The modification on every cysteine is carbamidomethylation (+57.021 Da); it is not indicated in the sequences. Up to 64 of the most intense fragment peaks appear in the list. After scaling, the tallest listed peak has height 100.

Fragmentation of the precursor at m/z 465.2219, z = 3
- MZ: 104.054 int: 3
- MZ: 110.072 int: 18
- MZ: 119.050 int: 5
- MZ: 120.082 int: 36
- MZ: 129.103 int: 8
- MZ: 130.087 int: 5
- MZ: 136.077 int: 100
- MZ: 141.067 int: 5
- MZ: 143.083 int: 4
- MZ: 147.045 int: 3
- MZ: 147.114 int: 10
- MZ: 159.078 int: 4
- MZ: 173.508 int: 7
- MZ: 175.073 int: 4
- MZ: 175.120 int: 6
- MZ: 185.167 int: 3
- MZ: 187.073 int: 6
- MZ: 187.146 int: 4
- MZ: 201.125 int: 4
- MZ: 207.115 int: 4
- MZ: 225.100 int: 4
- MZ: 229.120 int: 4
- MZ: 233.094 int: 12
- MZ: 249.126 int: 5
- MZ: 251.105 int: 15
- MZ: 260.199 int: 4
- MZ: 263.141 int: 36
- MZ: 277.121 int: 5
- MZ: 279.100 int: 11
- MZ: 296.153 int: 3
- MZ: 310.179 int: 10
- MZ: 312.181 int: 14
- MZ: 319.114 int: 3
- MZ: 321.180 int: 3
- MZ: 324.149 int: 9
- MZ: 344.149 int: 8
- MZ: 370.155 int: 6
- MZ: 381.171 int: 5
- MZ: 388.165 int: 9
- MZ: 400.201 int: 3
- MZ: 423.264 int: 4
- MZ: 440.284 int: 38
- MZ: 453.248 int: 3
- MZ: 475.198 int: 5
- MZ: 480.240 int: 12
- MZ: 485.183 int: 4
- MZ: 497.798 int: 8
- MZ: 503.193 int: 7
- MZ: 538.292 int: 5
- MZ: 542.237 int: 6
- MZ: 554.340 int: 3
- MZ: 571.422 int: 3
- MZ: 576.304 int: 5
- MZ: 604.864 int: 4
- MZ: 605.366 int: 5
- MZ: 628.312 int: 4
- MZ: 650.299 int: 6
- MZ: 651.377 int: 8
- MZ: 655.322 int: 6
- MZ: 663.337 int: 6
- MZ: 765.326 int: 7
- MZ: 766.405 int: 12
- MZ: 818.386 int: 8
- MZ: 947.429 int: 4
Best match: IGEFEYIDDHR [highly likely, 85%] / something else [less likely, 15%]
Modifications: none; Formula: C62H88N16O21; Precursor error: +9.2 ppm; Share of listed intensity explained: 35%; Bond coverage: 6 of 10; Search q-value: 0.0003; Termini: one end was not made by the enzyme; Order not fixed by the main ion series: I1-F4
Marked peaks:
imm. H: 110.072
imm. F: 120.082
imm. Y: 136.077
y1: 175.120
y2: 312.181
internal-IDD: 344.149
y4: 542.237
y5: 655.322
y6: 818.386
y7: 947.429

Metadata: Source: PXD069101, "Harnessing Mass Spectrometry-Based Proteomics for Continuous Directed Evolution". Material from Saccharomyces cerevisiae was analysed. Sample details: method: nano C18 LC, Orbitrap Fusion DDA, label-free. Proteins were proteolysed with trypsin. The peptide ions were fragmented by HCD.